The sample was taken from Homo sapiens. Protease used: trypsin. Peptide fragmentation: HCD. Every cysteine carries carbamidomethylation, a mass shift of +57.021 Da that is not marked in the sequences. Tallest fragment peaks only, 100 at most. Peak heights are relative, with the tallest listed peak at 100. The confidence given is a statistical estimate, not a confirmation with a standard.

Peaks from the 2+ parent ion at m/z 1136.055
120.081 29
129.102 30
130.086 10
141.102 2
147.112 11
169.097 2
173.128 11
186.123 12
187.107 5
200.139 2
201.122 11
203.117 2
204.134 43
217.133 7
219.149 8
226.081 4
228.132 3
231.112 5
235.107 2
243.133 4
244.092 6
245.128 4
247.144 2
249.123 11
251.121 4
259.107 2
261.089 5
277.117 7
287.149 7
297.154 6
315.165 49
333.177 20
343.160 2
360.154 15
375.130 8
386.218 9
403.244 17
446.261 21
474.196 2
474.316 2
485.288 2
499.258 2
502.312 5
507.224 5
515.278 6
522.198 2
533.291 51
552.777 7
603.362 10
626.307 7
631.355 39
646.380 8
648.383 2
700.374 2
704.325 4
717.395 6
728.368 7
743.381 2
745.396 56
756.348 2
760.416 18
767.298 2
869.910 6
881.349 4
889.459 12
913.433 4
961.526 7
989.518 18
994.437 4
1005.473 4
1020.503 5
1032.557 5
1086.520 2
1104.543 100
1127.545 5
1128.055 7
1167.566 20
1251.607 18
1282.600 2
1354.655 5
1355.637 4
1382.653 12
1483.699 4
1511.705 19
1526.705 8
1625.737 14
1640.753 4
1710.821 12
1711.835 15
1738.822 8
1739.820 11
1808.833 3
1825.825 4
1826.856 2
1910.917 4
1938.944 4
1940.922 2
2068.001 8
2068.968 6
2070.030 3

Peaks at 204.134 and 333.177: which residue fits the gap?
Spacing 129.043 -> glutamate (E), residue mass 129.043.

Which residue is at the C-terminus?
Lysine (K).

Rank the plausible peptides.
VFRVENPFDFMENISLEGK
Probability: 99%

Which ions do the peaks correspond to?
imm(F) = 120.081; y1-H2O = 129.102; y1-NH3 = 130.086; y1 = 147.112; internal-IS-CO = 173.128; y2-H2O = 186.123; y2-NH3 = 187.107; internal-NI-CO = 200.139; internal-IS = 201.122; y2 = 204.134; internal-PF-CO = 217.133; a2 = 219.149; internal-EN-H2O = 226.081; internal-NI = 228.132; internal-LE = 243.133; internal-EN = 244.092; internal-PF = 245.128; b2 = 247.144; internal-ME = 261.089; y3-H2O = 315.165; y3 = 333.177; internal-VEN = 343.160; internal-PFD = 360.154; internal-MEN = 375.130; b3-NH3 = 386.218; b3 = 403.244; y4 = 446.261; internal-NPFD = 474.196; a4 = 474.316; b4-NH3 = 485.288; internal-RVEN = 499.258; b4 = 502.312; internal-PFDF = 507.224; y5-H2O = 515.278; internal-FMEN = 522.198; y5 = 533.291; b9++ = 552.777; a5 = 603.362; b10++ = 626.307; b5 = 631.355; y6 = 646.380; b6-NH3 = 728.368; y7-NH3 = 743.381; b6 = 745.396; b12++ = 756.348; y7 = 760.416; b14++ = 869.910; y8 = 889.459; b15++ = 913.433; a8 = 961.526; b8 = 989.518; y9 = 1020.503; y18++ = 1086.520; b9 = 1104.543; p-NH3++ = 1127.545; p-NH3++ isotope = 1128.055; y10 = 1167.566; b10 = 1251.607; y11 = 1282.600; a11 = 1354.655; b11 = 1382.653; a12 = 1483.699; b12 = 1511.705; y13 = 1526.705; b13 = 1625.737; y14 = 1640.753; a14 = 1710.821; a14 isotope = 1711.835; b14 = 1738.822; b14 isotope = 1739.820; b15-NH3 = 1808.833; b16 = 1938.944; b17 = 2068.001

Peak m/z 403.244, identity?
m/z 403.244 is due to b3, that is, the first 3 residues (VFR), charge 1+.

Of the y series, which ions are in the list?
y1, y2, y3, y4, y5, y6, y7, y8, y9, y10, y11, y13, y14 and y18.

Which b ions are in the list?
b2, b3, b4, b5, b6, b8, b9, b10, b11, b12, b13, b14, b15, b16 and b17.

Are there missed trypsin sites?
Missed sites: 1, after R3.